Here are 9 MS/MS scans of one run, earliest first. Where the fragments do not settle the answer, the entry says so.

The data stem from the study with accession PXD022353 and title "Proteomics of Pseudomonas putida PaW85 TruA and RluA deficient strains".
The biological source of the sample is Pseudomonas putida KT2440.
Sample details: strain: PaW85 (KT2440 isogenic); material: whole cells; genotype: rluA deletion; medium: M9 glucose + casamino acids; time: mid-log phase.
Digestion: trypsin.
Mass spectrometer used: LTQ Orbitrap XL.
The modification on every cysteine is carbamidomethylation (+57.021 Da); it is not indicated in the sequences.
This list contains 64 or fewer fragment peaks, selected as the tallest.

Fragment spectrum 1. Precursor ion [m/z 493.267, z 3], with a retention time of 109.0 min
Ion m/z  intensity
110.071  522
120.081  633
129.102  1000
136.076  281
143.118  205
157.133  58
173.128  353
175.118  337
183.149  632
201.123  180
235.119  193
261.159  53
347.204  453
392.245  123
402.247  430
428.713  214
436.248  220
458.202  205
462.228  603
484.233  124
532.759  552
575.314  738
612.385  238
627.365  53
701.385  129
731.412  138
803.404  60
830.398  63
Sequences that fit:
  DKVFGQAGVLDTAR as its M+1 isotope (90%)
Bond coverage: 6 of 13
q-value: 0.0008
Annotation:
mz,ion
575.314,y5
120.081,imm. F
462.228,y4
347.204,y3
175.118,y1
731.412,y7
803.404,b8

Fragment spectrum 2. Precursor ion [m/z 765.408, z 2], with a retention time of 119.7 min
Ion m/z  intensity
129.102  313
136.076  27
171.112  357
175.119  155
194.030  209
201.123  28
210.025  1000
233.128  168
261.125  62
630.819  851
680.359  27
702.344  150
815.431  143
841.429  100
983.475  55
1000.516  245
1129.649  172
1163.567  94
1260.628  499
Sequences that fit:
  VAVPYGQLNAN[Deamidated]QVR (45%)
  VAVPYGQLN[Deamidated]ANQVR (25%)
  VAVPYGQLNANQ[Deamidated]VR (25%)
Positional isomers that this scan does not fully resolve.
Annotation, assuming the first:
mz,ion
630.819,y11^2
1260.628,y11
171.112,b2
1000.516,y9
233.128,internal-PY-CO
175.119,y1
702.344,y6
815.431,y7
1163.567,y10
261.125,internal-PY
983.475,y9-NH3
136.076,imm. Y
680.359,y12^2

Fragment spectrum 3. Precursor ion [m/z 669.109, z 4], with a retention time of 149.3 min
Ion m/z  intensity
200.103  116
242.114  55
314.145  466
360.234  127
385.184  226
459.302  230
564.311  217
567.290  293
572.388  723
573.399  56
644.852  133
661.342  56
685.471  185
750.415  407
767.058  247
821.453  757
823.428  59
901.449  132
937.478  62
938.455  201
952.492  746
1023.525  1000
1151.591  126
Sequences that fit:
  VGSLKNHTEFTAVGSTGDWILVGRK as its M+1 isotope (90%)
Bond coverage: 5 of 24
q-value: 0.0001
Annotation:
mz,ion
572.388,y5
459.302,y4
564.311,y10-NH3^2
685.471,y6
644.852,y12^2
360.234,y3

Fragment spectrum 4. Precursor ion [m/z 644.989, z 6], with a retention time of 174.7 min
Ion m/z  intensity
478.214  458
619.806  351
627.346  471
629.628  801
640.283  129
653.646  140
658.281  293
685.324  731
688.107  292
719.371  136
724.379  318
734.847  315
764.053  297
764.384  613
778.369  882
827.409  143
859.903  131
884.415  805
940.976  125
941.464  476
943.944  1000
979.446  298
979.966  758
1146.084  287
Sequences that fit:
  QHQTYLDSAATTQKPQALLDALSHYYGHGAANVHR as its M+2 isotope (45%)
  QHQTYLDSAATTQKPQALIDALSHYYGHGAANVHR as its M+2 isotope (10%)
Mass alone cannot separate the I and L versions.
Annotation, assuming the first:
mz,ion
778.369,b14-H2O^2
884.415,y16^2
764.384,y21^3 M+1
478.214,b4-NH3
724.379,y7
734.847,y13^2
764.053,y21^3
658.281,b5
827.409,b15-NH3^2
640.283,b5-H2O
940.976,y17^2

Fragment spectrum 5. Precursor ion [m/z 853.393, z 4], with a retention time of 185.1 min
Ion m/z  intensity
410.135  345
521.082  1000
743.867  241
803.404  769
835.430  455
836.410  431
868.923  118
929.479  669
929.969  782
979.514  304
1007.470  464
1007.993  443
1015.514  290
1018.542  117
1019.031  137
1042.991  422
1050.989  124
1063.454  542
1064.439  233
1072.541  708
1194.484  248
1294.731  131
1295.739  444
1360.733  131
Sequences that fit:
  AFEHTAAYDGM[Oxidation]IANYMGTIDQAKDTLSTEAR as its M+3 isotope (30%)
  AFEHTAAYDGMIANYM[Oxidation]GTIDQAKDTLSTEAR as its M+3 isotope (20%)
  AFEHTAAYDGM[Oxidation]IANYMGTIDQAKETLSTEGR as its M+3 isotope (10%)
Annotation, assuming the first:
mz,ion
803.404,y15^2
1063.454,b10
1007.470,y18^2
1042.991,y19^2
868.923,y16^2

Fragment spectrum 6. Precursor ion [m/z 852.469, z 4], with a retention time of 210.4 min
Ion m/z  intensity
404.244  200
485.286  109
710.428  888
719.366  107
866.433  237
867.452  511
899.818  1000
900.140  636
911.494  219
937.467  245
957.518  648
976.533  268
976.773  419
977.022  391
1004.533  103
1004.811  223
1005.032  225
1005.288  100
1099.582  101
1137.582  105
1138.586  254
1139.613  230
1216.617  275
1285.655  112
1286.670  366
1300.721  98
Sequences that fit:
  RAGTVPKPPPELLNN[Deamidated]GTIEVVAPFVYSLDRR (40%)
  RAGTVPKPPPELLNNGTIEVVAPFVYSLDRR as its M+1 isotope (15%)
A deamidated peptide is hard to tell from a heavier isotope of the unmodified one.
Annotation, assuming the first:
mz,ion
899.818,y24^3
710.428,b7
867.452,y23^3
911.494,y16^2
404.244,b8^2
485.286,b5

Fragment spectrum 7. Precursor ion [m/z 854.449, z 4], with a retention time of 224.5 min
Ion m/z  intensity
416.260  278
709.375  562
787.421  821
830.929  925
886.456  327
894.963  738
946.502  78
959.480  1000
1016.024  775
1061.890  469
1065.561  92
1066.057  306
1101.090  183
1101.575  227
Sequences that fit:
  TQAQVDAAAKDIAVLEQSGVPYELLDRDGIAR as its M+2 isotope (85%)
Bond coverage: 10 of 31
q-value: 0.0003
Annotation:
mz,ion
959.480,y17^2
830.929,y15^2
787.421,y14^2
1016.024,y18^2
894.963,y16^2
709.375,y12^2
1061.890,y30^3
886.456,y16-NH3^2
1066.057,y19^2 M+1
416.260,y4
1101.090,y20^2
1065.561,y19^2

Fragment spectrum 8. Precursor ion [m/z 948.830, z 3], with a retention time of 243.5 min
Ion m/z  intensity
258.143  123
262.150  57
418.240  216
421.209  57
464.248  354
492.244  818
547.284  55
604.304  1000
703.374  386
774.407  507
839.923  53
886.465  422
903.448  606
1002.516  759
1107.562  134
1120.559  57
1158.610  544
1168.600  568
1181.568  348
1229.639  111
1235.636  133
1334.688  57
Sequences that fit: unassigned

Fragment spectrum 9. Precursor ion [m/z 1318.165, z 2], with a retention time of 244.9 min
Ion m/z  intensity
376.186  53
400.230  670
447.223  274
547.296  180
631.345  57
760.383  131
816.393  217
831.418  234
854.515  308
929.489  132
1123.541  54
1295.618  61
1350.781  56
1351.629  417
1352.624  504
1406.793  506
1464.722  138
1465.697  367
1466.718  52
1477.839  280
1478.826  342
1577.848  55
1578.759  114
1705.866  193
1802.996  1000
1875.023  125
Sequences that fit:
  ATQMALEAIQILGGN[Deamidated]GYINEFPAGR (50%)
  ATQMALEAIQILGGNGYINEFPAGR as its M+1 isotope (30%)
A deamidated peptide is hard to tell from a heavier isotope of the unmodified one.
Annotation, assuming the first:
mz,ion
400.230,y4
1352.624,y13
1465.697,y14
816.393,b8
547.296,y5
929.489,b9
1295.618,y12
1123.541,y10